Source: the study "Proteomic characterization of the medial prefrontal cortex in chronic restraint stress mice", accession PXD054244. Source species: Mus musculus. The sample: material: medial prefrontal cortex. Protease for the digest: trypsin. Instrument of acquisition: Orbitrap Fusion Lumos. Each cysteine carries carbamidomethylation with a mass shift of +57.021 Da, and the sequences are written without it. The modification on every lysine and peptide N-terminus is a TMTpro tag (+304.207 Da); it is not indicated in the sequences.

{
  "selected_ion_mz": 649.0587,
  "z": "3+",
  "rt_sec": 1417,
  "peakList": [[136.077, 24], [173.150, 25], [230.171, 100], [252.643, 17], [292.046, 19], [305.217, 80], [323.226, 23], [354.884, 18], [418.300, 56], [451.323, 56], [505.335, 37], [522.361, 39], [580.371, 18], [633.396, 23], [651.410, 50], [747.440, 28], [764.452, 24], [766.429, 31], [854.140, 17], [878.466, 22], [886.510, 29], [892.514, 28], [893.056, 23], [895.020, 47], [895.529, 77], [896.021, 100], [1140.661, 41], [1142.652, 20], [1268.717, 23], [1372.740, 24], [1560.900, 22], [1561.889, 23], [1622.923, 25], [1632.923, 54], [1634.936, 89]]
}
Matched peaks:
305.217	whole tag
418.300	b1
451.323	y1
505.335	b2
522.361	y2
633.396	b3
651.410	y3
747.440	b4
766.429	y4
Candidate: LSQNKDEAK (99%)
Modifications: only the fixed ones
Molecular formula: C66[13C]21H148N16[15N]6O26
Protein: Poly [ADP-ribose] polymerase 1 (Parp1, P11103)
Location: 401-409
Observed mass: 1944.154 Da
Residues the ladder does not order: none